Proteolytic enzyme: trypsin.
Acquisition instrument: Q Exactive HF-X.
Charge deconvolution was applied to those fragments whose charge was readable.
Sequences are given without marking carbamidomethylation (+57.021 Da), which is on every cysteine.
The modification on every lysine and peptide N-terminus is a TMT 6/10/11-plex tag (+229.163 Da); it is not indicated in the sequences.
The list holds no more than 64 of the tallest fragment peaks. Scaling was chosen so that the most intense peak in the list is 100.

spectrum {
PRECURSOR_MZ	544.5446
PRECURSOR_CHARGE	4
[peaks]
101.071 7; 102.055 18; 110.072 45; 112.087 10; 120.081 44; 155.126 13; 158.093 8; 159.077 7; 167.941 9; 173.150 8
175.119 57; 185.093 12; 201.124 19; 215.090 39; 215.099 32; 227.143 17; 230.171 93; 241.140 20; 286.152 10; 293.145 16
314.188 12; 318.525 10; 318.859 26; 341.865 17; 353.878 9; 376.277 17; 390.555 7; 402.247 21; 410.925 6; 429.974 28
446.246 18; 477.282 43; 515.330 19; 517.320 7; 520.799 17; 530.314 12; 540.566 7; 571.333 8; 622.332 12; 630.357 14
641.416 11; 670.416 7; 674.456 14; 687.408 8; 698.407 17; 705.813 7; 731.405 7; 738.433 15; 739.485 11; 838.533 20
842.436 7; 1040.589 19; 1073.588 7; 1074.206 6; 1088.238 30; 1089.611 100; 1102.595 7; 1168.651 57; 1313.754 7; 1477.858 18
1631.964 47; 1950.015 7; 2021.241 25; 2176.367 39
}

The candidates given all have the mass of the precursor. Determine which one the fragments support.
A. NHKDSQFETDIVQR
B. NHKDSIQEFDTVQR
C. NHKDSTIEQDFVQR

It's A: NHKDSQFETDIVQR. Count the b and y ions that match: 12 for A, 8 for B and 9 for C.

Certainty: 0.99
What each peak is: y1 at 175.119; y3 at 402.247; y4 at 515.330; y5 at 630.357; y6 at 731.405; b2^2+ at 241.140; b3 at 838.533; b4^2+ at 477.282; b4^3+ at 318.525; b5 at 1040.589; b5^2+ at 520.799; b6 at 1168.651; y1-NH3 at 158.093; y2-NH3 at 286.152; y7-H2O at 842.436; imm. Q at 101.071; imm. E at 102.055; imm. H at 110.072; imm. R-NH3 at 112.087; imm. F at 120.081; intact tag at 230.171